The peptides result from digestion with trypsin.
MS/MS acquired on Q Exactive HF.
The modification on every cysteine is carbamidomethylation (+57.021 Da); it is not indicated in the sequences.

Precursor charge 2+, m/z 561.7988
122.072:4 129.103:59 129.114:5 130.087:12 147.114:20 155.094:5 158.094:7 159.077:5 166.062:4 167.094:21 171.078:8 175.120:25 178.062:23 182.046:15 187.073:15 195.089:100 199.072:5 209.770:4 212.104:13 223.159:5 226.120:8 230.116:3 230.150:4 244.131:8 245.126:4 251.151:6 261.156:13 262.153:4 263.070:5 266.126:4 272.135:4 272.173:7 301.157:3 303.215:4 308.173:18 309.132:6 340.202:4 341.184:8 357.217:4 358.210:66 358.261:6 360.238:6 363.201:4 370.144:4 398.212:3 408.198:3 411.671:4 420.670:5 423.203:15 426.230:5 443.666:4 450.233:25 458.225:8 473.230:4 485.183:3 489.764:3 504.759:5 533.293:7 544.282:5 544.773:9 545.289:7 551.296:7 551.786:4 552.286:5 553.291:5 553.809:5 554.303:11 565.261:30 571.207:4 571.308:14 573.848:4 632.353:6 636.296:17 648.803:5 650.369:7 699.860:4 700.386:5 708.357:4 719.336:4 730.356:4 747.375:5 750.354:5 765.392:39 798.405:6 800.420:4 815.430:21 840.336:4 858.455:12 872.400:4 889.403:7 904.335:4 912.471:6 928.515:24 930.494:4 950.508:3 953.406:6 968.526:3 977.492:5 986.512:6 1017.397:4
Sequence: GHIDKVDPNK
Estimated confidence: confident
Modified residues: none | Elemental formula: C48H79N15O16 | Precursor error: +0.1 ppm | Share of listed intensity explained: 52% | Bond coverage: 9 of 9 | Precursor neutral mass: 1121.583 Da | Stretches of unproven order: none
Fragment matches: b2 = 195.089; y3 = 358.210; y1-H2O = 129.103; b7 = 765.392; y8 = 928.515; y7 = 815.430; a2 = 167.094; y1 = 147.114; b3 = 308.173; b4 = 423.203; y2 = 261.156; PN internal = 212.104; y1-NH3 = 130.087; y5-H2O = 554.303; y2-NH3 = 244.131; DKVD internal = 458.225; y3-NH3 = 341.184; y9++ = 533.293; b6 = 650.369; b5 = 551.296; b6-H2O = 632.353; y7-NH3 = 798.405; HI internal = 251.151; b7-H2O = 747.375; precursor-NH3++ = 553.291; y4 = 473.230; IDK internal = 357.217; y3-H2O = 340.202